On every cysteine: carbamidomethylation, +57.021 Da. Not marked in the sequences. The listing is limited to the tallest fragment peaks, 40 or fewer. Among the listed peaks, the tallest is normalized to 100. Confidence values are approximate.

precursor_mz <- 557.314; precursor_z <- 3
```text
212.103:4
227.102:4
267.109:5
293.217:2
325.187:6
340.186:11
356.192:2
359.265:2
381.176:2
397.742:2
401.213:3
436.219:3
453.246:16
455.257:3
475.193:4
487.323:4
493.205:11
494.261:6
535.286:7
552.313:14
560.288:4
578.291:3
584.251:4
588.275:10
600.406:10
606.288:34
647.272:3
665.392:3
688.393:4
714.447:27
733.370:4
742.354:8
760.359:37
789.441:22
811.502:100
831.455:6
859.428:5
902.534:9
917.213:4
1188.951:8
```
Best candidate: EHPEIPGVPNLQVIK (prob. 99%)
Mods: none
Molecular formula: C76H124N20O22
Share of listed intensity explained: 78%
Cleavages seen: 9 of 14
From protein: Plectin/eS10 N-terminal domain-containing protein (CHLRE_09g411100v5, A8J4Q3)
Precursor neutral mass: 1668.920 Da
Stretches of unproven order: E1-H2, P3-E4, P6-G7, V13-K15
Fragment annotation:
y7	811.502
b7	760.359
b5	606.288
y6	714.447
int(PNLQ)	453.246
int(PNLQV)	552.313
b4	493.205
int(PEI)	340.186
y5	600.406
b5-18	588.275
b7-18	742.354
int(PEIPG)	494.261
int(PNL)	325.187
b2	267.109
b8	859.428
int(PE)	227.102
y4	487.323
b4-18	475.193
int(PN)	212.103
a5	578.291
y7-17(2+)	397.742
int(NLQ)	356.192
y3	359.265

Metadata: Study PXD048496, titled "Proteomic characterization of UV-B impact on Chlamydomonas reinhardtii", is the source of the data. Sample origin: Chlamydomonas reinhardtii. Sample conditions: material: cells, membrane-enriched pellet; treatment: control (UV-B blocked); time: 16 h; medium: High Salt Medium. Enzyme used for proteolysis: trypsin. Mass spectrometer: Q Exactive HF.